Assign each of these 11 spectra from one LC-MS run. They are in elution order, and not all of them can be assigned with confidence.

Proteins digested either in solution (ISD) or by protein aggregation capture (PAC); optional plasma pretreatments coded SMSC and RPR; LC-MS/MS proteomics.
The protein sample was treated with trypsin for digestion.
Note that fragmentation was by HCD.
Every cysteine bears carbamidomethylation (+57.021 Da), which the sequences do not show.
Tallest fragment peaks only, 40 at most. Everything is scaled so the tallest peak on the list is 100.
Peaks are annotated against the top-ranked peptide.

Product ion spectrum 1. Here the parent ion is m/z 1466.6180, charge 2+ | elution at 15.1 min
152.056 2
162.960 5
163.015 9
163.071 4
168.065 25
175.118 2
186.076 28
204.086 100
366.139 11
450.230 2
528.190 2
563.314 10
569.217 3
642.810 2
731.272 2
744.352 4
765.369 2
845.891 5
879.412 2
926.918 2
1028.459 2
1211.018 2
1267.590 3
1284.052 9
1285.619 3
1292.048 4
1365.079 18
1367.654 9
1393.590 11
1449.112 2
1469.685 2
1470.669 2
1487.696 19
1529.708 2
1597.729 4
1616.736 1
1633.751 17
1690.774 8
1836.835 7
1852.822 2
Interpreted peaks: HexNAc oxonium (204.09), HexNAc-H2O oxonium (186.08), HexNAc-2H2O oxonium (168.07), Y1 (1487.70), Y1+Fuc (1633.75), HexHexNAc oxonium (366.14), y5 (563.31), Y2 (1690.77), Y2+Fuc (1836.84), Y2²⁺ (845.89), Y1²⁺ (744.35), Y3 (1852.82), y4 (450.23), y8 (879.41), y1 (175.12), Y3²⁺ (926.92), Hex2HexNAc oxonium (528.19), y7 (765.37), Y0²⁺ (642.81)
Proposed peptide: YKN[+1647.6132]NSDISSTR
Confidence in the match: 90%
Other candidates: none

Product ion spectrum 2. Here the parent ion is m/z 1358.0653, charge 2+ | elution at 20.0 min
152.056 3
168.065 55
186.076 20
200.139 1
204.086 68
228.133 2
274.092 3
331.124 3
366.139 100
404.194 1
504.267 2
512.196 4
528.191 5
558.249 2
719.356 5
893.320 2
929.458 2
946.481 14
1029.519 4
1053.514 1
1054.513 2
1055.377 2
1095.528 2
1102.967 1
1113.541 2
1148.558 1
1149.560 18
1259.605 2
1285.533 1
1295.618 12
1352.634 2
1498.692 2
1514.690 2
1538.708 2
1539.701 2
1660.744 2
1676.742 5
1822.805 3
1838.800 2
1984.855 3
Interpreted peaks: HexHexNAc oxonium (366.14), HexNAc oxonium (204.09), HexNAc-2H2O oxonium (168.07), HexNAc-H2O oxonium (186.08), Y1 (1149.56), Y0 (946.48), Y1+Fuc (1295.62), Hex2HexNAc oxonium (528.19), Y4 (1676.74), y6 (719.36), HexHexNAcFuc oxonium (512.20), int. SQD (331.12), Y2 (1352.63), Y5 (1838.80), Y3 (1514.69), Y2+Fuc (1498.69), y4 (504.27), b5 (558.25), b2 (228.13), a2 (200.14)
Proposed peptide: N[+1768.6395]ISQDLEK
Confidence in the match: 90%
Other candidates: none

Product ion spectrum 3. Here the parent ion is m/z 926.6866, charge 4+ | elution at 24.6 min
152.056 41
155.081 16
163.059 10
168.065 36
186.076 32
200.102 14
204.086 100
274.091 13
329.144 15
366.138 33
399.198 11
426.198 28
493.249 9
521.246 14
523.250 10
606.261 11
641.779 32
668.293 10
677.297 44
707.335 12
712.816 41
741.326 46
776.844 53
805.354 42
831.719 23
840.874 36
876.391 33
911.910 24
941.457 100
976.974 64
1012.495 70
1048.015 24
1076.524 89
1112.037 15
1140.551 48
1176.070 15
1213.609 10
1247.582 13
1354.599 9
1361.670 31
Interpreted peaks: no assignments
Proposed peptide: no reliable match

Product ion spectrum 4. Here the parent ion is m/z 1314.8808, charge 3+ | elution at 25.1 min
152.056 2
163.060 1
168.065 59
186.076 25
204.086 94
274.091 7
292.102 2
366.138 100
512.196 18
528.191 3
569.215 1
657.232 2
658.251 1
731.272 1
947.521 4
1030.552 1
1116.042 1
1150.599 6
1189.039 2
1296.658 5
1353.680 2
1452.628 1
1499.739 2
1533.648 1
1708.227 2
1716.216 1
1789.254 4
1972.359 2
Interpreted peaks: no assignments
Proposed peptide: not identified

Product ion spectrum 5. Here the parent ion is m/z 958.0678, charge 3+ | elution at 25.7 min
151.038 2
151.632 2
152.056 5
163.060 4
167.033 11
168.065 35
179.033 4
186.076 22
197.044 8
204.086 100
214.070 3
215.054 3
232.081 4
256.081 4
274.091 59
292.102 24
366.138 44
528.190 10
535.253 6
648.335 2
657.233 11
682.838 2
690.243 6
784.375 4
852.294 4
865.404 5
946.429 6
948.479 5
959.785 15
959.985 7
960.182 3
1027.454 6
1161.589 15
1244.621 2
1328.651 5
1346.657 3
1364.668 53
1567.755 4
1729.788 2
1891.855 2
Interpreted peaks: HexNAc oxonium (204.09), NeuAc-H2O oxonium (274.09), Y1 (1364.67), HexHexNAc oxonium (366.14), HexNAc-2H2O oxonium (168.07), NeuAc oxonium (292.10), HexNAc-H2O oxonium (186.08), Y0 (1161.59), HexHexNAcNeuAc oxonium (657.23), Hex2HexNAc oxonium (528.19), Y5²⁺ (1027.45), Y4²⁺ (946.43), y4 (535.25), Y3²⁺ (865.40), y8 (948.48), Y2²⁺ (784.38), Y2 (1567.76), y5 (648.34), Y1²⁺ (682.84), Y4 (1891.86), Y3 (1729.79)
Proposed peptide: N[+1710.5977]VTAQICIDK
Confidence in the match: 90%
Other candidates: none

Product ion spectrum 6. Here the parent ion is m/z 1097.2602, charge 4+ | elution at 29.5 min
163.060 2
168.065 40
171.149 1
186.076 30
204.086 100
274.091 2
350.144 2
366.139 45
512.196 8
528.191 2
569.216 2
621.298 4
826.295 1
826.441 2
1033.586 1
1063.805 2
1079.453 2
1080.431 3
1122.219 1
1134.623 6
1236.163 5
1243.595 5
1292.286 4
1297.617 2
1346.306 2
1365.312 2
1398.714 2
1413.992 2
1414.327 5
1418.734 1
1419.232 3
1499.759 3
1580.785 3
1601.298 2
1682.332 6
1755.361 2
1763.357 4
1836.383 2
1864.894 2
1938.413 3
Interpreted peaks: no assignments
Proposed peptide: no reliable match

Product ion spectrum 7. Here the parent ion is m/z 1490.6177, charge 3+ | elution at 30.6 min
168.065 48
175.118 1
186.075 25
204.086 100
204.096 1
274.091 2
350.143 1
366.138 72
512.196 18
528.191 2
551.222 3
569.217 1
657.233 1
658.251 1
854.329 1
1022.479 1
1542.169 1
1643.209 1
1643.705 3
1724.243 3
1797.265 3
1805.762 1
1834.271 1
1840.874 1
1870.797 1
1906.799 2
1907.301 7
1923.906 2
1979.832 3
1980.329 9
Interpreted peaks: HexNAc oxonium (204.09), HexHexNAc oxonium (366.14), HexNAc-2H2O oxonium (168.07), HexNAc-H2O oxonium (186.08), HexHexNAcFuc oxonium (512.20), y4 (551.22), Hex2HexNAc oxonium (528.19), Y1²⁺ (1022.48), y7 (854.33), y1 (175.12), Y0 (1840.87)
Proposed peptide: YLPVNSSLLTSDCSER plus an N-glycan near 2629 Da; its composition is open
Confidence in the match: 90%
Other candidates: none

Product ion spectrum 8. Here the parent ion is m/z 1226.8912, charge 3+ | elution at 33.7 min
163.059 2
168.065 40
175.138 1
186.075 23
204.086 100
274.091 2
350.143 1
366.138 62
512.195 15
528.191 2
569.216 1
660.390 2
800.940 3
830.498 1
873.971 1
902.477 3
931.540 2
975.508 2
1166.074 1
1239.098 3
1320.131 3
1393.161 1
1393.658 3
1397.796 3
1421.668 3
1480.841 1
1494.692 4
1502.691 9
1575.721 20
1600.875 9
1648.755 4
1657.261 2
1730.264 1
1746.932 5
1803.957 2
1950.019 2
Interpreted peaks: HexNAc oxonium (204.09), HexHexNAc oxonium (366.14), HexNAc-2H2O oxonium (168.07), HexNAc-H2O oxonium (186.08), HexHexNAcFuc oxonium (512.20), Y1 (1600.88), Y1+Fuc (1746.93), Y2²⁺ (902.48), Y0 (1397.80), Y1²⁺ (800.94), Y2 (1803.96), Y2+Fuc (1950.02), Hex2HexNAc oxonium (528.19), y6 (660.39), y9 (931.54), Y2+Fuc²⁺ (975.51), Y1+Fuc²⁺ (873.97), y8 (830.50)
Proposed peptide: VPGNVTAVLGETLK plus an N-glycan near 2280 Da; its composition is open, taking the precursor as the M+1 isotope peak
Confidence in the match: 90%
Other candidates: none

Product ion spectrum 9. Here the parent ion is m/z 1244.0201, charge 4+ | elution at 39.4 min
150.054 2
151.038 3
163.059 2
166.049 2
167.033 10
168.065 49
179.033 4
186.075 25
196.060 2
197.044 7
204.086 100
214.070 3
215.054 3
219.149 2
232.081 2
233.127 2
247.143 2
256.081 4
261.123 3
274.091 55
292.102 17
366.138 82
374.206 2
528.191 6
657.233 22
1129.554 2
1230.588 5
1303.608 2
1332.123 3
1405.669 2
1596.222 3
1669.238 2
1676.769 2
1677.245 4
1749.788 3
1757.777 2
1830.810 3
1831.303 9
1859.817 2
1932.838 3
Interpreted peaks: no assignments
Proposed peptide: not identified

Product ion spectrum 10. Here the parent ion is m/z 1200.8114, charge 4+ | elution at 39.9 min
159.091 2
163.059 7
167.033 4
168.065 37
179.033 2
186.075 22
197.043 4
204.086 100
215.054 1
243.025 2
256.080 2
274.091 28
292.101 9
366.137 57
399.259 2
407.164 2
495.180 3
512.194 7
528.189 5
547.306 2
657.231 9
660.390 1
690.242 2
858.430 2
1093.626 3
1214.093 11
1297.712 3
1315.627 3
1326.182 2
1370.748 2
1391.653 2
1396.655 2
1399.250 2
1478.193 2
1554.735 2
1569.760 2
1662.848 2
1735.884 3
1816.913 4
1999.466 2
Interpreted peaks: no assignments
Proposed peptide: no peptide assigned

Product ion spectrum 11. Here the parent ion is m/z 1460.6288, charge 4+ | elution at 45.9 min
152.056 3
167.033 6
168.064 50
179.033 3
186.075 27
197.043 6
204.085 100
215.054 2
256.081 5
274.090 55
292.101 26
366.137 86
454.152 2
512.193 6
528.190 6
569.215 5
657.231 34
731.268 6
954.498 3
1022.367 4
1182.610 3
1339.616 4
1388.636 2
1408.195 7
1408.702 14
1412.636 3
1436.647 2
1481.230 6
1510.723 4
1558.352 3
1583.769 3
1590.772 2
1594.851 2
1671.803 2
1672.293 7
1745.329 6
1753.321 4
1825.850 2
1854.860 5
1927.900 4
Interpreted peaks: no assignments
Proposed peptide: unidentified